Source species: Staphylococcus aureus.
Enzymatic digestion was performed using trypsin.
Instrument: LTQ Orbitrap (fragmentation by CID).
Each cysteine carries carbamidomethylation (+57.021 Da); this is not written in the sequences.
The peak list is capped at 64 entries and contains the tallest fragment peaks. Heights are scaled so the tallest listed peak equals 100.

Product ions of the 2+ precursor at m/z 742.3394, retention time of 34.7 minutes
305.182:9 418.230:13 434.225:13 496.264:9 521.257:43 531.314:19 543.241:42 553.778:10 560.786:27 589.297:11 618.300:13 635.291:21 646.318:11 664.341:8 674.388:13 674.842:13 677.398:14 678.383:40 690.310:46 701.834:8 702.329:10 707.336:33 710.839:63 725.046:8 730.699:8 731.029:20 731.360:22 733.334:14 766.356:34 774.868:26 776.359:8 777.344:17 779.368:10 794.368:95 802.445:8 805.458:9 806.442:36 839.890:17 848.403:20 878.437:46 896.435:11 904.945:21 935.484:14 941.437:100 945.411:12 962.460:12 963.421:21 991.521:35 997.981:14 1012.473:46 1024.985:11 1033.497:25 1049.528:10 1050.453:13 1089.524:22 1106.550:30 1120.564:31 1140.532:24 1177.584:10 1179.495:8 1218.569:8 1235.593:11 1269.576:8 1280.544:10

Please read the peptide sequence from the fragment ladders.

The neutral mass of the precursor (m/z 742.3394, 2+) is 1482.664 Da.

Beginning at water plus a proton (19.018), read the y ions from the C-terminus:
y ion 305.182: +286.164 = unidentified residues
y ion 434.225: +129.043 = E
y ion 521.257: +87.032 = S
y ion 707.336: +186.079 = W
y ion 794.368: +87.032 = S
y ion 941.437: +147.069 = F
y ion 1012.473: +71.036 = A
y ion 1140.532: +128.059 = Q
y ion 1269.576: +129.044 = E
From the final y ion to the whole peptide (MH+): 214.10 = tentatively D + V, order unknown

b series, N-terminal residue first, counted from a proton (1.007):
b ion 543.241: +542.234 = unidentified residues
b ion 690.310: +147.069 = F
b ion 777.344: +87.034 = S
b ion 963.421: +186.077 = W
b ion 1050.453: +87.032 = S
b ion 1179.495: +129.042 = E
b ion 1280.544: +101.049 = T
Difference between MH+ less water and the last b ion: 185.12 = tentatively G + K, order unknown

The steps fix [214.10]EQAFSWSET[185.12], where a mass stands for residues that they leave open.

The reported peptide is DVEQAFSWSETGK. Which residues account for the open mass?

214.10: DV, 214.095 by calculation
185.12: GK, 185.116 by calculation
Whole peptide: calculated 1482.663 Da, measured 1482.664.

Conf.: 99%
Peaks accounted for: 941.437 = y8, 794.368 = y7, 1012.473 = y9, 690.310 = b6, 521.257 = y5, 543.241 = b5, 707.336 = y6, 1140.532 = y10, 963.421 = b8, 635.291 = y11^2+, 777.344 = b7, 733.334 = precursor-H2O^2+, 434.225 = y4, 1050.453 = b9, 945.411 = b8-H2O, 1280.544 = b11, 305.182 = y3, 1269.576 = y11, 776.359 = y7-H2O, 1179.495 = b10